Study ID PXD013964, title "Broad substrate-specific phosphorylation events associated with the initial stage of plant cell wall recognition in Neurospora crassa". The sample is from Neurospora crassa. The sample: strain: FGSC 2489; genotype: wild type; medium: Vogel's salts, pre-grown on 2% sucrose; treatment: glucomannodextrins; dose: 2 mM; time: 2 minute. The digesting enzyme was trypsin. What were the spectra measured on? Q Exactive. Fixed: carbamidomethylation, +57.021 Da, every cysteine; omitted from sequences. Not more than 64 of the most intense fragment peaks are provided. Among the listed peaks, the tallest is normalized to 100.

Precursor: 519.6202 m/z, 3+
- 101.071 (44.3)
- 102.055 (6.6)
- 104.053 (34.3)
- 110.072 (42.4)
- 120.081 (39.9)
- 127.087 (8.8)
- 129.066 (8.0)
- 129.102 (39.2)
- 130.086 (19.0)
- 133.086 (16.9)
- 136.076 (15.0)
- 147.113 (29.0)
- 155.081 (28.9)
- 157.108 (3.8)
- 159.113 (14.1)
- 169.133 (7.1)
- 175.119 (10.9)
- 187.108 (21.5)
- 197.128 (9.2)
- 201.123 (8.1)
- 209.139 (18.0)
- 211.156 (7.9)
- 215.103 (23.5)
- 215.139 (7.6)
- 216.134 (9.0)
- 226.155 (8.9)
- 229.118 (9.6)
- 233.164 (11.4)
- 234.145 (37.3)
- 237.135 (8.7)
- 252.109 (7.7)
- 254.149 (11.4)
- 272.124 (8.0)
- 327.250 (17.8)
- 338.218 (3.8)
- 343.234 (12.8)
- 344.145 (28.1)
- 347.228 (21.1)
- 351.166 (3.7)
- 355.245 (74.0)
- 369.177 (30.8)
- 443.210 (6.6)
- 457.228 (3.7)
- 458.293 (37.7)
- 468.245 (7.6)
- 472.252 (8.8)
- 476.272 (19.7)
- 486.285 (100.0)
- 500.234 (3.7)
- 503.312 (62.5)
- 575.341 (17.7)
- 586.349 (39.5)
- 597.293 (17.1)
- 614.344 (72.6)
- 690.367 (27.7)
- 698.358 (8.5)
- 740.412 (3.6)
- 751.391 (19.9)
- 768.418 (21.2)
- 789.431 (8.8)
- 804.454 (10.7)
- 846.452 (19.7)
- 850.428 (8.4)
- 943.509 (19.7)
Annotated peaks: 147.113 y(1), 234.145 y(2), 347.228 y(3), 476.272 y(4), 575.341 y(5), 690.367 y(6), 789.431 y(7), 846.452 y(8), 943.509 y(9), 355.245 b(3), 486.285 b(4), 614.344 b(5), 768.418 b(7), 129.102 y(1)-H2O, 130.086 y(1)-NH3, 216.134 y(2)-H2O, 120.081 b(2)-NH3²⁺, 338.218 b(3)-NH3, 751.391 b(7)-NH3, 327.250 a(3), 458.293 a(4), 586.349 a(5), 127.087 int. PG-CO, 155.081 int. PG, 187.108 int. VD-CO, 201.123 int. IS, 215.103 int. VD, 229.118 int. VE, 254.149 int. PGV, 272.124 int. GVD, 344.145 int. DVE, 369.177 int. PGVD, 443.210 int. VDVE, 457.228 int. DVEI, 468.245 int. PGVDV, 101.071 imm(Q), 102.055 imm(E), 104.053 imm(M)
Match: RVVMQPGVDVEISK (prob. 99%)
Modified residues: none
Precursor error: -0.3 ppm
Taxon: Neurospora crassa